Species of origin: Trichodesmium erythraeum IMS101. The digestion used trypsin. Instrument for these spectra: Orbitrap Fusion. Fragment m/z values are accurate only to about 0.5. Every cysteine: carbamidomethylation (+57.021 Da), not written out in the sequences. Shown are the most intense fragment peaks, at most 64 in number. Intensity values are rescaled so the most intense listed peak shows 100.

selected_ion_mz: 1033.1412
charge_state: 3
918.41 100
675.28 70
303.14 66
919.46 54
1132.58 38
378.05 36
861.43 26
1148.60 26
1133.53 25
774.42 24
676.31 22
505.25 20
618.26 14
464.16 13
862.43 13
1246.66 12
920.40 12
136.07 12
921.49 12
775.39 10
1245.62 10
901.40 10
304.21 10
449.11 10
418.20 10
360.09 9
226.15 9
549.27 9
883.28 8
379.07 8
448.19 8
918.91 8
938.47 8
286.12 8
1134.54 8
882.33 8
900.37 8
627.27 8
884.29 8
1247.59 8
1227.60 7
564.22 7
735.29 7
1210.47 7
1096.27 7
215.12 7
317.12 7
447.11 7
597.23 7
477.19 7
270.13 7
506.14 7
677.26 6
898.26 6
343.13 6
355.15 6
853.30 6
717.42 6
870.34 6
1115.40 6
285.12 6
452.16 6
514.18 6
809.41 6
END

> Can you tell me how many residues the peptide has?
28 residues.

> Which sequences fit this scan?
DDM(ox)VSNGYTNIFSNDYLTLGSVGISDQR 99%

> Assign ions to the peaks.
918.41 [y9+], 675.28 [y6+], 303.14 [y2+], 1132.58 [y11+], 378.05 [b3+], 861.43 [y8+], 1133.53 [y11+ M+1], 774.42 [y7+], 676.31 [y6+ M+1], 505.25 [y4+], 618.26 [y5+], 862.43 [y8+ M+1], 136.07 [imm Y], 775.39 [y7+ M+1], 1245.62 [y12+], 901.40 [y9-NH3+], 449.11 [a4+], 418.20 [y3+], 360.09 [b3-H2O+], 379.07 [b3+ M+1], 286.12 [y2-NH3+], 900.37 [y9-H2O+], 1227.60 [y12-H2O+], 564.22 [b5+], 735.29 [b7+], 1210.47 [y22++], 1096.27 [b10-NH3+], 477.19 [b4+], 506.14 [y4+ M+1], 898.26 [b8+], 285.12 [y2-H2O+]

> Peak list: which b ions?
b3, b4, b5, b7 and b8.

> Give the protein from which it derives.
Hemolysin-type calcium-binding region (Tery_0419, Q119E3), residues 204 to 231.

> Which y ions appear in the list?
y2, y3, y4, y5, y6, y7, y8, y9, y11, y12 and y22.

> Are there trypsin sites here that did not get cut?
No site was missed.